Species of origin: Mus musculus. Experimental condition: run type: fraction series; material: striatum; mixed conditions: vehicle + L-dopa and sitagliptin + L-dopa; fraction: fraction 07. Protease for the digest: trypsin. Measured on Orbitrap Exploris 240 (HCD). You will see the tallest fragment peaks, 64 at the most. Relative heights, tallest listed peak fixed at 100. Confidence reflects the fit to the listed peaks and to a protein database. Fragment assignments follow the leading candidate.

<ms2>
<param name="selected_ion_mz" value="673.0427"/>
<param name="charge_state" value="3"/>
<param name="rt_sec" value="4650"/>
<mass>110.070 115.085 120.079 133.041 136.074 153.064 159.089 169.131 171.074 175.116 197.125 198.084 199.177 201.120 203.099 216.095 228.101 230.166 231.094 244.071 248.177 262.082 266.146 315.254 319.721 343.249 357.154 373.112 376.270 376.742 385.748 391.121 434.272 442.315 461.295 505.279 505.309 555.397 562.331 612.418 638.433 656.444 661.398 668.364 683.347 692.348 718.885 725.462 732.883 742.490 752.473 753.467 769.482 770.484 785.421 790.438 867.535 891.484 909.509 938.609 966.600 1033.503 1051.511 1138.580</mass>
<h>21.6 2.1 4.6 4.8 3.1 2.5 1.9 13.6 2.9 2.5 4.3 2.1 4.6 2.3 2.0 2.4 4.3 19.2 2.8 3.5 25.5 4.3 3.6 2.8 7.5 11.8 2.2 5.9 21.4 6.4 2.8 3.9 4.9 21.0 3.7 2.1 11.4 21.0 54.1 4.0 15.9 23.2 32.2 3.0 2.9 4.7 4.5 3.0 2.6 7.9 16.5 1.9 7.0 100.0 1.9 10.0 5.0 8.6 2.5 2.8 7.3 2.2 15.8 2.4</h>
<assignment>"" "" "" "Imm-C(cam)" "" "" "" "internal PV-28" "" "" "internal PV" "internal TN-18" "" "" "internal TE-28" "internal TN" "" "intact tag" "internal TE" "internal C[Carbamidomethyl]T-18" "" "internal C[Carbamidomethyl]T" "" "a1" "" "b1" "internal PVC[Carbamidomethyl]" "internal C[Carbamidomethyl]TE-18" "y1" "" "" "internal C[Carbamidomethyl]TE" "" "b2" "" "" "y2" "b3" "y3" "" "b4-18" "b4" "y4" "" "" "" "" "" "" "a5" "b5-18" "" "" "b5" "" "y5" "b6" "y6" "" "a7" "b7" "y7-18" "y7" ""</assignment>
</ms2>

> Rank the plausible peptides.
[TMT6plex]-IVLTNPVC[Carbamidomethyl]TEVGEK[TMT6plex]
Estimated confidence: very high
Alternative assignments: n/a